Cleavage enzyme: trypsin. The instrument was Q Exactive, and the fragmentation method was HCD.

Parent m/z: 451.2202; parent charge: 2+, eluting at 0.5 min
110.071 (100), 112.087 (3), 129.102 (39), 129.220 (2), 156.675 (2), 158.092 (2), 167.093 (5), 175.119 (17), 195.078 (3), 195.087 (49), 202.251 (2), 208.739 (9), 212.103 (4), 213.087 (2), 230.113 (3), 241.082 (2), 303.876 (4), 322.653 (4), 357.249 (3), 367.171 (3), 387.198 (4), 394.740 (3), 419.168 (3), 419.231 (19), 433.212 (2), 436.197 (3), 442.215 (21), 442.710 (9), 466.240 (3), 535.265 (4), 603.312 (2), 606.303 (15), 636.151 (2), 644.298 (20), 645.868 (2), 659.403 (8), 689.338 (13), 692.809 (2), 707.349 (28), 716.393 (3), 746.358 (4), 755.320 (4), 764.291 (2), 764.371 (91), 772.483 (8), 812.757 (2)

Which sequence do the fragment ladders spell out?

Precursor at m/z 451.2202 and 2+, hence neutral mass 900.426 Da.

y series, C-terminal end first, starting from the mass of water plus a proton (19.018):
y1 175.119: +156.101 = R
y3 436.197: +261.078 = a gap (could be C(+57.02) + T, or M(+15.99) + N, in either order)
y4 535.265: +99.068 = V
y5 606.303: +71.038 = A
y6 707.349: +101.046 = T
y7 764.371: +57.022 = G
MH+ exceeds the last y ion by 137.06, corresponding to H

Stepping through the b ions from the N-terminus, beginning from a proton (1.007):
b2 195.087: +194.080 = a gap (could be G + H, in either order)
b4 367.171: +172.084 = a gap (could be A + T, in either order)
b5 466.240: +99.069 = V
Whole peptide (MH+, less water) minus the last b ion: 417.18 = a gap, not read here

Result: HGTAV(261.078 Da)R, incomplete where a mass is shown.

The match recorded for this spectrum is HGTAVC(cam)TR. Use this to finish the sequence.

Gap 261.078 -> C(cam)T (261.078)
The peptide's calculated mass is 900.424 Da.

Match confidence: 0.99
Explained peaks:
mz,ion
110.071,immonium H
112.087,immonium R-NH3
158.092,y1-NH3
167.093,a2
175.119,y1
195.087,b2
212.103,internal GTA-H2O
230.113,internal GTA
367.171,b4
419.168,y3-NH3
436.197,y3
442.215,p-H2O 2+
442.710,p-NH3 2+
466.240,b5
535.265,y4
606.303,y5
689.338,y6-H2O
707.349,y6
746.358,y7-H2O
764.371,y7